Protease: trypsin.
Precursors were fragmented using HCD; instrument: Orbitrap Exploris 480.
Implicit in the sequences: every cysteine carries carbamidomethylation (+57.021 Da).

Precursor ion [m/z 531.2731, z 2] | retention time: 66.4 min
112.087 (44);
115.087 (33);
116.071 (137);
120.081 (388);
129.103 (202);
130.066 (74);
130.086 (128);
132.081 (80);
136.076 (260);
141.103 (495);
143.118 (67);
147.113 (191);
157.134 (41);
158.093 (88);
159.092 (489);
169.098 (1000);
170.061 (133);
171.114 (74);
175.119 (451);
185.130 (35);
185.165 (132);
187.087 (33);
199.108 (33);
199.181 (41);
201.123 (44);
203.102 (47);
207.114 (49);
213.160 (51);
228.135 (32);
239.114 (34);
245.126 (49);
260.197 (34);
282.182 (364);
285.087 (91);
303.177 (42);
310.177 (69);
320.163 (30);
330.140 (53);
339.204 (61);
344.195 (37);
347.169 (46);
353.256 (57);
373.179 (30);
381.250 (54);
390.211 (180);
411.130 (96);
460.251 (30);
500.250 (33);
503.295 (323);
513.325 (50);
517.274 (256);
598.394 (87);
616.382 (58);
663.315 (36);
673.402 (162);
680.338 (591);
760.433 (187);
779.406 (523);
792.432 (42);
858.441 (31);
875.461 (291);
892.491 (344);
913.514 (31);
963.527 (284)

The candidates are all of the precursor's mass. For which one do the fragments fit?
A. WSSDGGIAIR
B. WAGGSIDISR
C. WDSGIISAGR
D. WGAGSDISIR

Best fit: C
Count of matched b and y ions: 2 for A, 2 for B, 8 for C and 2 for D.

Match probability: 99%
Peak labels: 159.092 = imm. W, 175.119 = y1, 503.295 = y5, 875.461 = y9, 760.433 = y8, 390.211 = y4, 673.402 = y7, 158.093 = y1-NH3, 616.382 = y6, 112.087 = imm. R-NH3, 303.177 = y3, 858.441 = y9-NH3